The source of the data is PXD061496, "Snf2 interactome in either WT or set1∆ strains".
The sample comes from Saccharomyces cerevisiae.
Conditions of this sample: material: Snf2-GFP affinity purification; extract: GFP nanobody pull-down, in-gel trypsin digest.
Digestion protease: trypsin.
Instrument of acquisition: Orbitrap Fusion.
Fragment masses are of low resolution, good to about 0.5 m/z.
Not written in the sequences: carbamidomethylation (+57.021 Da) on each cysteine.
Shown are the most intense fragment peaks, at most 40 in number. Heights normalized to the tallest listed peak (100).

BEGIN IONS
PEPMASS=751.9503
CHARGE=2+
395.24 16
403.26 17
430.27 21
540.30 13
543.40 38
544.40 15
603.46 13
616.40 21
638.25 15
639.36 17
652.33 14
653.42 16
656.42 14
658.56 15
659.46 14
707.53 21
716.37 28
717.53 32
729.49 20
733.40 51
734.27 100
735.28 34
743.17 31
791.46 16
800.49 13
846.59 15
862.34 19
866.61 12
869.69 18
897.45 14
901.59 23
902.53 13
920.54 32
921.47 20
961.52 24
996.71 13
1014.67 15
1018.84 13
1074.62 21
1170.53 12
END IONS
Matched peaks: 616.40 y5, 729.49 y6, 743.17 precursor-H2O(2+), 800.49 y7, 869.69 b8-H2O, 901.59 y8, 902.53 y8 13C, 996.71 y9-H2O, 1014.67 y9
Suggested sequence: LVLYLTALNDVLR - good, 90%
Share of listed intensity explained: 19%; From protein: Proteasome activator BLM10 (BLM10, P43583); Location: 871-883; Measured neutral mass: 1501.886 Da